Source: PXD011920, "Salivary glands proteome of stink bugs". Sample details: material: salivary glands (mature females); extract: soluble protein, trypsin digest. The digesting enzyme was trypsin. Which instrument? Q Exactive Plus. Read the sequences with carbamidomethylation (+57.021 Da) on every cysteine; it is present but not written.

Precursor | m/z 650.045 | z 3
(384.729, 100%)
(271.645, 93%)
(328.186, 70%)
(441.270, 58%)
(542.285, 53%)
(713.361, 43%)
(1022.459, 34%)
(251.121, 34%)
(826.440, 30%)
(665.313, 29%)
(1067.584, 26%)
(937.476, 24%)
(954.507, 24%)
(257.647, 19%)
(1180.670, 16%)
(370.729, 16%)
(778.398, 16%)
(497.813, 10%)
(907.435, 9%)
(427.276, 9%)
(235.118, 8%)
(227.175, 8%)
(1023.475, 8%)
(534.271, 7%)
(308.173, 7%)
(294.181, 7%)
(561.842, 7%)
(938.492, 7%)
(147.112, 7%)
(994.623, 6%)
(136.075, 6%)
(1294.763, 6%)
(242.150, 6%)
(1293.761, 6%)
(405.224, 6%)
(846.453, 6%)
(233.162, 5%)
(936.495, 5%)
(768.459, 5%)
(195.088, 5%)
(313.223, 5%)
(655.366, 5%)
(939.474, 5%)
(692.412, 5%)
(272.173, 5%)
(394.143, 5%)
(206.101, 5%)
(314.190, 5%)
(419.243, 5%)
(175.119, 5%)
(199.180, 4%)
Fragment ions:
  147.112 y1 +K
  294.181 y2 +F
  713.361 y6
  826.440 y7 +L
  954.507 y8 +Q
  1067.584 y9 +L
  1180.670 y10 +L
  1293.761 y11 +L
  195.088 b2 +HG
  308.173 b3 +I
  405.224 b4 +P
  542.285 b5 +H
  271.645 b5 2+
  655.366 b6 +I
  328.186 b6 2+
  768.459 b7 +L
  384.729 b7 2+
  441.270 b8 2+ +L
  994.623 b9 +L
  497.813 b9 2+
  561.842 b10 2+ +Q
  936.495 y8-H2O
  937.476 y8-NH3
  199.180 int. IL-CO
  227.175 int. IL
  235.118 int. PH
  242.150 int. LQ
  1294.763 y11 isotope
Best match: HGIPHILLLQLGNTFFK (firm, 99%)
Mods: none
Chemical formula: C94H146N24O21
Share of listed intensity explained: 72%
Precursor neutral mass: 1947.113 Da